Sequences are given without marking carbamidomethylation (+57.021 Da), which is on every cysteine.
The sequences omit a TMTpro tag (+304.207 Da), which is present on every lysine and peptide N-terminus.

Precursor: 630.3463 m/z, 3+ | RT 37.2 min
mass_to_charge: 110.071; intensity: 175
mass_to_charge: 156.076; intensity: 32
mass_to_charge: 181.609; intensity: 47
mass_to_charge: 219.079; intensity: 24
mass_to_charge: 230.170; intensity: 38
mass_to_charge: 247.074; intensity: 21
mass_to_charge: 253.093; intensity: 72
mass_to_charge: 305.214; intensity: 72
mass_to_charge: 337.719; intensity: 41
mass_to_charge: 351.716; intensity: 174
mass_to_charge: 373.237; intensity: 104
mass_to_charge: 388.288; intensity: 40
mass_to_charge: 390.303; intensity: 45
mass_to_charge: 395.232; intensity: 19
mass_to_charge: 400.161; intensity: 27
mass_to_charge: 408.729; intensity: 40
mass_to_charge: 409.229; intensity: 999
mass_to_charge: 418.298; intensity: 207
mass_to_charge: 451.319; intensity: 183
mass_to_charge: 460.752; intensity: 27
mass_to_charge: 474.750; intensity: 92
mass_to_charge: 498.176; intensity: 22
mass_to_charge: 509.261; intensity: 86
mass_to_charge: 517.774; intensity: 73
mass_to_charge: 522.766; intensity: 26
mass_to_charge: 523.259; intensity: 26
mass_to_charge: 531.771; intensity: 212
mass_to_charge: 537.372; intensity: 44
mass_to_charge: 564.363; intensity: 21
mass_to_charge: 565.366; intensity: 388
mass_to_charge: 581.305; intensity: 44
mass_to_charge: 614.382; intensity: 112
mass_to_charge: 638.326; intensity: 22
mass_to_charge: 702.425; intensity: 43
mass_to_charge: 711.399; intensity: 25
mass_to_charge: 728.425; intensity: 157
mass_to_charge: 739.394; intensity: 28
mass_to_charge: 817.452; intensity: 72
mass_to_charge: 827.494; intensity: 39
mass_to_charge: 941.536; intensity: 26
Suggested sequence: LFHDMNVNYK
Estimated confidence: confident, 99%
PTMs: only the fixed ones
Chemical formula: C74[13C]14H135N17[15N]4O22S
Explained intensity: 85%
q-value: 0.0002
Stretches of unproven order: none
Peak annotations: y1 at 451.32, y2 at 614.38, y3 at 728.43, y4 at 827.49, y5 at 941.54, b1 at 418.30, b2 at 565.37, b3 at 702.43, b3²⁺ at 351.72, b4 at 817.45, b4²⁺ at 409.23, b5²⁺ at 474.75, b6²⁺ at 531.77, b7²⁺ at 581.31, b8²⁺ at 638.33, y3-NH3 at 711.40, b6-H2O²⁺ at 522.77, b6-NH3²⁺ at 523.26, a1 at 390.30, a2 at 537.37, int. DM-CO at 219.08, int. DM at 247.07, int. HD at 253.09, int. FHD at 400.16, int. HDMN at 498.18, imm. H at 110.07, tag ion at 305.21

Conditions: Sample: Homo sapiens. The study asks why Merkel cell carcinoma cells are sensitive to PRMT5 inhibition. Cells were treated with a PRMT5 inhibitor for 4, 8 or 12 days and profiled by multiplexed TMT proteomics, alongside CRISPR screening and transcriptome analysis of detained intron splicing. The sample: material: Merkel cell carcinoma cells. Digestion of the proteins employed trypsin. The instrument was Orbitrap Eclipse, and the fragmentation method was HCD.